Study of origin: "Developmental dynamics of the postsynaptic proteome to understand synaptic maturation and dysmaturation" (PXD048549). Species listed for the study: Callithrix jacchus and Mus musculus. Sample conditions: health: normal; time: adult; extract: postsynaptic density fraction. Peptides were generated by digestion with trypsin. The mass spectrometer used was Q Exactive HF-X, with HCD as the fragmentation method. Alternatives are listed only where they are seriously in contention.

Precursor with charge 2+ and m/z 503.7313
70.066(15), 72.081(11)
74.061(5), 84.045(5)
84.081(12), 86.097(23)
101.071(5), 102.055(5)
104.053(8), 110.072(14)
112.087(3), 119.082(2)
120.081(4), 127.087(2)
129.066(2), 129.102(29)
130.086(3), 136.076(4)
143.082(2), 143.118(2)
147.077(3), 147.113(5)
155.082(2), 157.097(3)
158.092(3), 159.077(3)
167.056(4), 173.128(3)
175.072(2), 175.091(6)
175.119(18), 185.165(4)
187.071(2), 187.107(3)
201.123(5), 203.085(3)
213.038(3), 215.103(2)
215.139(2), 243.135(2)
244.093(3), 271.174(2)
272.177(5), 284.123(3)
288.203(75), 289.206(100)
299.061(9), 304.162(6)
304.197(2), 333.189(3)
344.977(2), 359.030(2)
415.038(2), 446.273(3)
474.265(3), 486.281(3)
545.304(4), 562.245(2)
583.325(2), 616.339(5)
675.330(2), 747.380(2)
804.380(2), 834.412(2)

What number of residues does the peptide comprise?
The peptide is 8 residues long.

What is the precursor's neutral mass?
1005.448 Da [(m/z − 1.00728) × 2].

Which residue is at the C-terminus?
That is arginine (R).

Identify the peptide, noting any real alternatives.
MAELEEER
Conf.: almost certain

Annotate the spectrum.
84.045 -> E-18 immonium, 86.097 -> L/I immonium, 102.055 -> E immonium, 104.053 -> M immonium, 112.087 -> R-17 immonium, 158.092 -> y1-17, 175.091 -> a2, 175.119 -> y1, 203.085 -> b2, 304.162 -> y2, 562.245 -> y4, 675.330 -> y5, 804.380 -> y6